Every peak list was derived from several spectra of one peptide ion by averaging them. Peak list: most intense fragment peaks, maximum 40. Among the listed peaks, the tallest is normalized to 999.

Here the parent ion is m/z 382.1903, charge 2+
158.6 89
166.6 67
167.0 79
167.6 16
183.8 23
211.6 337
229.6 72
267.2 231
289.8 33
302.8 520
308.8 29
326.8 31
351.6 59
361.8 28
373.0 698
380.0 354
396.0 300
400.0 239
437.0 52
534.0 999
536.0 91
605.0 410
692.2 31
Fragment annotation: 158.6 [b(2)], 267.2 [y(4)++], 289.8 [y(2)], 302.8 [y(5)++], 308.8 [b(4)-H2O], 326.8 [b(4)], 373.0 [p-H2O++], 437.0 [y(3)], 534.0 [y(4)], 605.0 [y(5)], 692.2 [y(6)]
Leading candidate: ASAPFDR
Conf.: very high
Modified residues: none | Chemical formula: C33H50N10O11 | Calculated monoisotopic mass: 762.3661 Da | Bonds covered: 5 of 6 | Residues whose order the peaks leave open: D6-R7

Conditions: The sample analysed here came from Danio rerio. The fragments were produced by CID. The fragment scans are low resolution (about ±0.5 m/z).